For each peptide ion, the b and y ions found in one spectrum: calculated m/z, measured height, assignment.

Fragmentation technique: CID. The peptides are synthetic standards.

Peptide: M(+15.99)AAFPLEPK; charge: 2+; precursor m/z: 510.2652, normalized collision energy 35
219.0798;480 [b2] 244.1656;250 [y2] 290.1169;380 [b3] 292.1761;20 [y5++]
365.7103;30 [y6++] 373.2082;50 [y3] 437.1853;300 [b4] 486.2922;30 [y4]
583.3450;870 [y5] 647.3221;40 [b6] 730.4134;1000 [y6] 776.3647;310 [b7]
801.4505;630 [y7] 872.4876;60 [y8] 873.4175;30 [b8]

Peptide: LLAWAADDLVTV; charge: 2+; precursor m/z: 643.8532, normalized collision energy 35
219.1339;290 [y2] 227.1754;30 [b2] 298.2125;50 [b3] 318.2024;30 [y3]
431.2864;20 [y4] 484.2918;110 [b4] 546.3134;50 [y5] 555.3289;100 [b5]
626.3661;570 [b6] 661.3403;110 [y6] 732.3774;70 [y7] 741.3930;70 [b7]
803.4146;170 [y8] 856.4199;40 [b8] 969.5040;100 [b9] 989.4938;80 [y9]
1060.5310;10 [y10] 1068.5724;1000 [b10] 1169.6201;120 [b11]

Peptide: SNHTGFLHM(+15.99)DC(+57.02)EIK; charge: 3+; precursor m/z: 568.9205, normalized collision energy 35
202.0822;53 [b2] 260.1969;333 [y2] 322.6430;53 [b6++] 339.1411;53 [b3]
440.1888;70 [b4] 447.7145;140 [b8++] 474.6993;316 [y7++] 521.2322;53 [b9++]
531.2413;53 [y8++] 549.2701;175 [y4] 578.7457;70 [b10++] 604.7756;53 [y9++]
633.2863;316 [y10++] 644.2787;35 [b6] 658.7610;35 [b11++] 664.2971;105 [y5]
683.8101;754 [y11++] 723.2823;1000 [b12++] 752.3396;737 [y12++] 757.3628;123 [b7]
779.8243;175 [b13++] 811.3325;246 [y6] 948.3914;53 [y7]

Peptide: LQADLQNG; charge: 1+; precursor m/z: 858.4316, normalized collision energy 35
242.1499;30 [b2] 313.1870;20 [b3] 318.1408;120 [y3] 428.2140;240 [b4]
431.2249;100 [y4] 541.2980;490 [b5] 546.2518;90 [y5] 617.2889;410 [y6]
669.3566;1000 [b6] 745.3475;60 [y7] 783.3995;560 [b7]

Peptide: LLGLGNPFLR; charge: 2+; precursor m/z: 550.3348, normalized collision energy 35
175.1190;20 [y1] 227.1754;190 [b2] 284.1969;200 [b3] 288.2030;20 [y2]
352.1979;10 [y6++] 397.2809;140 [b4] 435.2714;30 [y3] 437.2507;220 [y8++]
454.3024;60 [b5] 493.7927;180 [y9++] 532.3242;420 [y4] 568.3453;50 [b6]
646.3671;150 [y5] 703.3886;740 [y6] 812.4665;20 [b8] 816.4727;70 [y7]
873.4941;1000 [y8] 925.5505;40 [b9] 986.5782;10 [y9]

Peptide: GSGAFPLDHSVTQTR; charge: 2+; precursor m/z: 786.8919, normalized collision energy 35
273.1194;30 [b4] 276.1666;20 [y2] 404.2252;20 [y3] 414.7198;20 [y7++]
420.1878;70 [b5] 472.2332;30 [y8++] 505.2729;140 [y4] 517.2405;10 [b6]
528.7753;20 [y9++] 577.3016;980 [y10++] 604.3413;80 [y5] 630.3246;40 [b7]
649.3122;10 [b13++] 650.8359;380 [y11++] 686.3544;300 [y12++] 691.3734;230 [y6]
714.8651;170 [y13++] 745.3515;60 [b8] 758.3812;30 [y14++] 828.4323;400 [y7]
882.4105;90 [b9] 943.4592;210 [y8] 969.4424;40 [b10] 1056.5432;90 [y9]
1068.5109;80 [b11] 1153.5961;1000 [y10] 1169.5586;20 [b12] 1297.6172;30 [b13]
1300.6644;50 [y11] 1398.6648;20 [b14]